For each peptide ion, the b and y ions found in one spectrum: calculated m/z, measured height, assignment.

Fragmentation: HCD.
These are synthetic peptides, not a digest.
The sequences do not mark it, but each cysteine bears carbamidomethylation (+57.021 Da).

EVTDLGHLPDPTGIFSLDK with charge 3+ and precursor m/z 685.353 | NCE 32
mz = 147.113; relInt = 21; annotation = y(1)
mz = 229.118; relInt = 34; annotation = b(2)
mz = 262.140; relInt = 27; annotation = y(2)
mz = 305.166; relInt = 2; annotation = y(5)++
mz = 330.166; relInt = 4; annotation = b(3)
mz = 375.224; relInt = 12; annotation = y(3)
mz = 445.193; relInt = 4; annotation = b(4)
mz = 462.256; relInt = 35; annotation = y(4)
mz = 489.269; relInt = 39; annotation = y(9)++
mz = 558.277; relInt = 2; annotation = b(5)
mz = 595.309; relInt = 7; annotation = y(11)++
mz = 609.324; relInt = 84; annotation = y(5)
mz = 651.851; relInt = 4; annotation = y(12)++
mz = 720.380; relInt = 6; annotation = y(13)++
mz = 722.408; relInt = 14; annotation = y(6)
mz = 748.891; relInt = 8; annotation = y(14)++
mz = 752.357; relInt = 10; annotation = b(7)
mz = 779.430; relInt = 73; annotation = y(7)
mz = 805.433; relInt = 7; annotation = y(15)++
mz = 862.946; relInt = 9; annotation = y(16)++
mz = 865.441; relInt = 13; annotation = b(8)
mz = 880.477; relInt = 36; annotation = y(8)
mz = 913.470; relInt = 39; annotation = y(17)++
mz = 977.530; relInt = 84; annotation = y(9)
mz = 1077.521; relInt = 9; annotation = b(10)
mz = 1092.557; relInt = 11; annotation = y(10)
mz = 1189.610; relInt = 100; annotation = y(11)
mz = 1302.694; relInt = 17; annotation = y(12)
mz = 1439.753; relInt = 2; annotation = y(13)

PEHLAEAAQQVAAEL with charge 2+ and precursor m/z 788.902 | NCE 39
mz = 132.102; relInt = 23; annotation = y(1)
mz = 227.103; relInt = 7; annotation = b(2)
mz = 261.145; relInt = 10; annotation = y(2)
mz = 332.182; relInt = 4; annotation = y(3)
mz = 364.162; relInt = 76; annotation = b(3)
mz = 374.685; relInt = 73; annotation = b(7)++
mz = 403.219; relInt = 1; annotation = y(4)
mz = 410.203; relInt = 43; annotation = b(8)++
mz = 474.233; relInt = 56; annotation = b(9)++
mz = 477.246; relInt = 52; annotation = b(4)
mz = 538.262; relInt = 38; annotation = b(10)++
mz = 548.283; relInt = 57; annotation = b(5)
mz = 587.796; relInt = 5; annotation = b(11)++
mz = 677.325; relInt = 70; annotation = b(6)
mz = 723.355; relInt = 1; annotation = b(14)++
mz = 748.362; relInt = 98; annotation = b(7)
mz = 819.400; relInt = 100; annotation = b(8)
mz = 947.458; relInt = 54; annotation = b(9)
mz = 1029.521; relInt = 2; annotation = y(10)
mz = 1075.517; relInt = 29; annotation = b(10)
mz = 1174.585; relInt = 4; annotation = b(11)
mz = 1245.622; relInt = 2; annotation = b(12)

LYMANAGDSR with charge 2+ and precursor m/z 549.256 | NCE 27
mz = 175.119; relInt = 1; annotation = y(1)
mz = 262.151; relInt = 22; annotation = y(2)
mz = 277.155; relInt = 59; annotation = b(2)
mz = 310.143; relInt = 1; annotation = y(6)++
mz = 345.662; relInt = 1; annotation = y(7)++
mz = 377.178; relInt = 2; annotation = y(3)
mz = 408.195; relInt = 10; annotation = b(3)
mz = 411.182; relInt = 11; annotation = y(8)++
mz = 434.199; relInt = 18; annotation = y(4)
mz = 479.232; relInt = 3; annotation = b(4)
mz = 492.714; relInt = 6; annotation = y(9)++
mz = 505.237; relInt = 14; annotation = y(5)
mz = 593.275; relInt = 1; annotation = b(5)
mz = 619.279; relInt = 35; annotation = y(6)
mz = 664.312; relInt = 2; annotation = b(6)
mz = 690.317; relInt = 56; annotation = y(7)
mz = 821.357; relInt = 100; annotation = y(8)
mz = 836.361; relInt = 1; annotation = b(8)
mz = 984.420; relInt = 12; annotation = y(9)

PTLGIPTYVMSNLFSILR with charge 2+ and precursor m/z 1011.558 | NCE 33
mz = 175.119; relInt = 13; annotation = y(1)
mz = 199.108; relInt = 19; annotation = b(2)
mz = 312.192; relInt = 4; annotation = b(3)
mz = 369.213; relInt = 74; annotation = b(4)
mz = 482.297; relInt = 11; annotation = b(5)
mz = 488.319; relInt = 4; annotation = y(4)
mz = 862.515; relInt = 5; annotation = y(7)
mz = 949.547; relInt = 5; annotation = y(8)
mz = 1080.587; relInt = 14; annotation = y(9)
mz = 1179.655; relInt = 5; annotation = y(10)
mz = 1342.719; relInt = 5; annotation = y(11)
mz = 1540.819; relInt = 100; annotation = y(13)

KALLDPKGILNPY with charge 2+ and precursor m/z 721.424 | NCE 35
mz = 182.081; relInt = 3; annotation = y(1)
mz = 200.139; relInt = 4; annotation = b(2)
mz = 279.134; relInt = 100; annotation = y(2)
mz = 313.223; relInt = 5; annotation = b(3)
mz = 393.177; relInt = 5; annotation = y(3)
mz = 426.307; relInt = 6; annotation = b(4)
mz = 468.797; relInt = 2; annotation = b(9)++
mz = 525.340; relInt = 3; annotation = b(10)++
mz = 541.334; relInt = 22; annotation = b(5)
mz = 582.361; relInt = 2; annotation = b(11)++
mz = 630.887; relInt = 2; annotation = b(12)++
mz = 638.387; relInt = 1; annotation = b(6)
mz = 676.366; relInt = 1; annotation = y(6)
mz = 766.482; relInt = 3; annotation = b(7)
mz = 804.461; relInt = 1; annotation = y(7)
mz = 823.504; relInt = 3; annotation = b(8)
mz = 901.514; relInt = 11; annotation = y(8)
mz = 936.588; relInt = 8; annotation = b(9)
mz = 1016.541; relInt = 2; annotation = y(9)
mz = 1049.672; relInt = 7; annotation = b(10)
mz = 1129.625; relInt = 1; annotation = y(10)
mz = 1163.715; relInt = 16; annotation = b(11)
mz = 1242.709; relInt = 1; annotation = y(11)

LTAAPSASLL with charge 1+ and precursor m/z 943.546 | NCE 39
mz = 132.102; relInt = 11; annotation = y(1)
mz = 215.139; relInt = 92; annotation = b(2)
mz = 245.186; relInt = 73; annotation = y(2)
mz = 286.176; relInt = 100; annotation = b(3)
mz = 332.218; relInt = 15; annotation = y(3)
mz = 357.213; relInt = 60; annotation = b(4)
mz = 403.255; relInt = 9; annotation = y(4)
mz = 454.266; relInt = 14; annotation = b(5)
mz = 490.287; relInt = 4; annotation = y(5)
mz = 587.340; relInt = 73; annotation = y(6)
mz = 612.335; relInt = 6; annotation = b(7)
mz = 658.377; relInt = 6; annotation = y(7)
mz = 699.367; relInt = 2; annotation = b(8)

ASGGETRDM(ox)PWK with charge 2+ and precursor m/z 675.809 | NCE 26
mz = 147.113; relInt = 28; annotation = y(1)
mz = 159.076; relInt = 10; annotation = b(2)
mz = 333.192; relInt = 9; annotation = y(2)
mz = 402.162; relInt = 5; annotation = b(5)
mz = 430.245; relInt = 47; annotation = y(3)
mz = 461.190; relInt = 7; annotation = b(9)++
mz = 475.232; relInt = 7; annotation = y(7)++
mz = 509.717; relInt = 8; annotation = b(10)++
mz = 568.264; relInt = 6; annotation = y(9)++
mz = 577.280; relInt = 54; annotation = y(4)
mz = 596.774; relInt = 39; annotation = y(10)++
mz = 602.756; relInt = 9; annotation = b(11)++
mz = 640.290; relInt = 35; annotation = y(11)++
mz = 774.338; relInt = 100; annotation = b(8)
mz = 921.373; relInt = 73; annotation = b(9)
mz = 949.456; relInt = 6; annotation = y(7)
mz = 1192.542; relInt = 8; annotation = y(10)
mz = 1204.505; relInt = 41; annotation = b(11)

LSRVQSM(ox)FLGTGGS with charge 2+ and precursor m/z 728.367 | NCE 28
mz = 106.050; relInt = 7; annotation = y(1)
mz = 163.071; relInt = 10; annotation = y(2)
mz = 201.123; relInt = 2; annotation = b(2)
mz = 220.093; relInt = 17; annotation = y(3)
mz = 321.140; relInt = 26; annotation = y(4)
mz = 357.224; relInt = 11; annotation = b(3)
mz = 378.162; relInt = 47; annotation = y(5)
mz = 409.713; relInt = 13; annotation = b(7)++
mz = 456.293; relInt = 10; annotation = b(4)
mz = 483.247; relInt = 34; annotation = b(8)++
mz = 491.246; relInt = 19; annotation = y(6)
mz = 539.789; relInt = 18; annotation = b(9)++
mz = 568.300; relInt = 18; annotation = b(10)++
mz = 584.352; relInt = 44; annotation = b(5)
mz = 618.824; relInt = 20; annotation = b(11)++
mz = 638.314; relInt = 28; annotation = y(7)
mz = 647.335; relInt = 10; annotation = b(12)++
mz = 671.383; relInt = 12; annotation = b(6)
mz = 675.845; relInt = 11; annotation = b(13)++
mz = 785.350; relInt = 2; annotation = y(8)
mz = 818.419; relInt = 31; annotation = b(7)
mz = 872.382; relInt = 5; annotation = y(9)
mz = 965.487; relInt = 52; annotation = b(8)
mz = 1078.571; relInt = 100; annotation = b(9)
mz = 1135.593; relInt = 38; annotation = b(10)
mz = 1236.641; relInt = 16; annotation = b(11)
mz = 1255.610; relInt = 1; annotation = y(12)
mz = 1293.662; relInt = 4; annotation = b(12)
mz = 1342.642; relInt = 1; annotation = y(13)

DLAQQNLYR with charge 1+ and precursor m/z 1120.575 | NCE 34
mz = 175.119; relInt = 100; annotation = y(1)
mz = 229.118; relInt = 9; annotation = b(2)
mz = 300.155; relInt = 13; annotation = b(3)
mz = 428.214; relInt = 8; annotation = b(4)
mz = 556.273; relInt = 11; annotation = b(5)
mz = 670.315; relInt = 11; annotation = b(6)
mz = 783.400; relInt = 9; annotation = b(7)
mz = 1005.548; relInt = 83; annotation = y(8)